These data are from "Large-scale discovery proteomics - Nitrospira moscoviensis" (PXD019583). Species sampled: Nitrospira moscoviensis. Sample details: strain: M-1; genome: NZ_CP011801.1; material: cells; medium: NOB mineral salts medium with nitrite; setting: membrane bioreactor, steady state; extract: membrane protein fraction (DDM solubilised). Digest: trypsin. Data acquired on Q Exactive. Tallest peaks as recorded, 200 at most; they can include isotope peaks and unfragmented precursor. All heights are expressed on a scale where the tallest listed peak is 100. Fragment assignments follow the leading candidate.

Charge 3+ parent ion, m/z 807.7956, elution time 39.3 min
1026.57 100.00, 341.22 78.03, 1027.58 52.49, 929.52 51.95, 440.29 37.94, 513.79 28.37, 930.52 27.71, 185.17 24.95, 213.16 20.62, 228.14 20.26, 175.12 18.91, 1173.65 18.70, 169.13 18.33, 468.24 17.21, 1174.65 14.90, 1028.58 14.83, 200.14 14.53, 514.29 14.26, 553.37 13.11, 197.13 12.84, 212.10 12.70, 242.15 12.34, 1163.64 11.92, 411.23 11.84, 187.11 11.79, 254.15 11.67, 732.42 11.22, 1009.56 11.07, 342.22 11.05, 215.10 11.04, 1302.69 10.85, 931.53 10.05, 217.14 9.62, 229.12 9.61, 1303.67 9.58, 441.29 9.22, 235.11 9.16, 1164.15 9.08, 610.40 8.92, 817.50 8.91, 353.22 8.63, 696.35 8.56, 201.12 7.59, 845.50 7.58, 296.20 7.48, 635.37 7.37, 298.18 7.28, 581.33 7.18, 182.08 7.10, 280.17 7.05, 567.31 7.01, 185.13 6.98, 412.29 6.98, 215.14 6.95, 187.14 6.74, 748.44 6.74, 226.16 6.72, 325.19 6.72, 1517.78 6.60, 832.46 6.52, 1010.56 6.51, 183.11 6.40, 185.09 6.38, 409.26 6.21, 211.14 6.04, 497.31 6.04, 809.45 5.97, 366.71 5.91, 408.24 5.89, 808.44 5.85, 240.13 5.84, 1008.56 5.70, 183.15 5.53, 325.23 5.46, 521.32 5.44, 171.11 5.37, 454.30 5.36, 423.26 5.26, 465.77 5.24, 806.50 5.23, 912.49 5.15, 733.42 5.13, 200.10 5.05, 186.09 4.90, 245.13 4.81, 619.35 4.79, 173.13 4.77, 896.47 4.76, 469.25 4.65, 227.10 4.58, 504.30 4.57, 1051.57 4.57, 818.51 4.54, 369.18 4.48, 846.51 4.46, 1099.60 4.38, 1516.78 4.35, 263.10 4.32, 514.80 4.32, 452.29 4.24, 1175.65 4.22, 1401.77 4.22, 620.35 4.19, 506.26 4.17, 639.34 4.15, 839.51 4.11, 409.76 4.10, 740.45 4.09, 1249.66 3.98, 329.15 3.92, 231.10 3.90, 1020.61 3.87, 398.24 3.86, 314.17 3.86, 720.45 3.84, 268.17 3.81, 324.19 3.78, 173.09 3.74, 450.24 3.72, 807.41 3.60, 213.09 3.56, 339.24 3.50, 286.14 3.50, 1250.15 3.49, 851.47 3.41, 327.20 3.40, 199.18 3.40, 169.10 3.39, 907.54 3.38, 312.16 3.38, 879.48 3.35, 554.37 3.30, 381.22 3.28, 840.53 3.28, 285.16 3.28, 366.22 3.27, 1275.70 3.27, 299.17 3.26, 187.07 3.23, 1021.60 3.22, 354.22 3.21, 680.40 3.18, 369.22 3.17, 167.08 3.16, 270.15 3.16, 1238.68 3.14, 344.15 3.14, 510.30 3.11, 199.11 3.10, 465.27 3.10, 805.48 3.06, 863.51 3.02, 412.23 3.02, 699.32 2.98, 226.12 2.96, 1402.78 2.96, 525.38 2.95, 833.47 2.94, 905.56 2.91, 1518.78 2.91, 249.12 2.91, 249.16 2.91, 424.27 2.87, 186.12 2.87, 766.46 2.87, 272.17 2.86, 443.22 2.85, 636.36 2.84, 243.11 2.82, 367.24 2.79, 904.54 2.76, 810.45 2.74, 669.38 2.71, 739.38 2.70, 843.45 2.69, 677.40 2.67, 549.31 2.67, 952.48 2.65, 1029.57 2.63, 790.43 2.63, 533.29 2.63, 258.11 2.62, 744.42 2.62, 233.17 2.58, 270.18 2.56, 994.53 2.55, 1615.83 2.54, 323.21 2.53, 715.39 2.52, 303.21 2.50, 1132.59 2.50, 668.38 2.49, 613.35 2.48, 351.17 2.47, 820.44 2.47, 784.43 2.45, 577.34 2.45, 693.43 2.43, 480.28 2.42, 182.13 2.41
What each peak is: y1 at 182.08, y4 at 506.26, y5 at 619.35, y7 at 832.46, y8 at 929.52, y8++ at 465.27, y9 at 1026.57, y9++ at 513.79, y10 at 1173.65, y11 at 1302.69, y12 at 1401.77, y13 at 1516.78, y14 at 1615.83, b2 at 213.16, b3 at 341.22, b4 at 440.29, b5 at 553.37, b6 at 610.40, b10 at 1020.61, y8-NH3 at 912.49, y9-NH3 at 1009.56, b3-H2O at 323.21, b3-NH3 at 324.19, b4-NH3 at 423.26, a2 at 185.17, a4 at 412.29, a5 at 525.38, int PV-CO at 169.13, int IG at 171.11, int LP-CO at 183.15, int VD-CO at 187.11, int PV at 197.13, int QV-CO at 200.14, int VE-CO at 201.12, int LP at 211.14, int PN at 212.10, int VD at 215.10, int FP-CO at 217.14, int QV at 228.14, int VE at 229.12, int IQ at 242.15, int FP at 245.13, int GPV at 254.15, int IGP at 268.17, int VIG at 270.18, int PVV at 296.20, int VVD at 314.17, int LPN at 325.19, int DVE at 344.15, int GPVV at 353.22, int VIGP at 367.24, int QVIG at 398.24, int PPGR at 408.24, int PVVD at 411.23, int PGRL at 424.27, int VDVE at 443.22, int IQVI at 454.30, int PVVDV at 510.30, int PGRLPN at 635.37, int PVVDVE at 639.34, b3 13C at 342.22, int GPVV 13C at 354.22, int PVVD 13C at 412.23, b4 13C at 441.29, y9++ 13C at 514.29, y9++ 13C2 at 514.80, y7 13C at 833.47, y8 13C at 930.52, y8 13C2 at 931.53, y9-NH3 13C at 1010.56, y9 13C at 1027.58, y9 13C2 at 1028.58, y9 13C3 at 1029.57, y10 13C at 1174.65, y10 13C2 at 1175.65, y12 13C at 1402.78, y13 13C at 1517.78, y13 13C2 at 1518.78
Assignment: VIQVIGPVVDVEFPPGRLPNIY (confidence 99%)
Formula: C115H181N27O30; Calculated mass: 2420.3468 Da; Precursor mass error: +7.5 ppm; Backbone bonds with an ion: 16 of 21; Protein match: ATP synthase subunit beta (atpD, A0A0K2G7Z8); Protein positions: 6-27; Protein's organism: Nitrospira moscoviensis; Neutral mass: 2420.365 Da; Order taken from the database: V1-I2, P7-V8, G16-R17, P19-I21